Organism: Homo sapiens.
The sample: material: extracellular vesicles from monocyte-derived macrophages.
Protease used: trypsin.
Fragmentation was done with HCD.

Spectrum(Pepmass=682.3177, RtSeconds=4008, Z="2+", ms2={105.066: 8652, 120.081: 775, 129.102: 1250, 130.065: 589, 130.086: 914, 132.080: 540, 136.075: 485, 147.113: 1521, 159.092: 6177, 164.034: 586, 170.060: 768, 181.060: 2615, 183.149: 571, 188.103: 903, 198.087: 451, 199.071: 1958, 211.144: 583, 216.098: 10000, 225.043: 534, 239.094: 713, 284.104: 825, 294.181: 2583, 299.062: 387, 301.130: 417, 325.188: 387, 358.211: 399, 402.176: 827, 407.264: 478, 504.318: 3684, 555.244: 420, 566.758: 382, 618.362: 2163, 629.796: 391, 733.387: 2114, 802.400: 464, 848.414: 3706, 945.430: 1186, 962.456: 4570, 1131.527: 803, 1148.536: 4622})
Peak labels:
120.081 imm(F)
129.102 y1-H2O
130.086 y1-NH3
147.113 y1
159.092 imm(W)
183.149 int. PL-CO
188.103 a2
198.087 b2-H2O
199.071 b2-NH3
211.144 int. PL
216.098 b2
294.181 y2
301.130 int. WN
325.188 int. NPL
358.211 int. PLF
402.176 b3
407.264 y3
504.318 y4
618.362 y5
629.796 y10-H2O^2
733.387 y6
848.414 y7
945.430 y8-NH3
962.456 y8
1148.536 y9
Potential peptides:
  SQWNN[+0.9840]DNPLFK (99%)
Mods: deamidation on N5
Backbone bonds with an ion: 9 of 10
Organism: Homo sapiens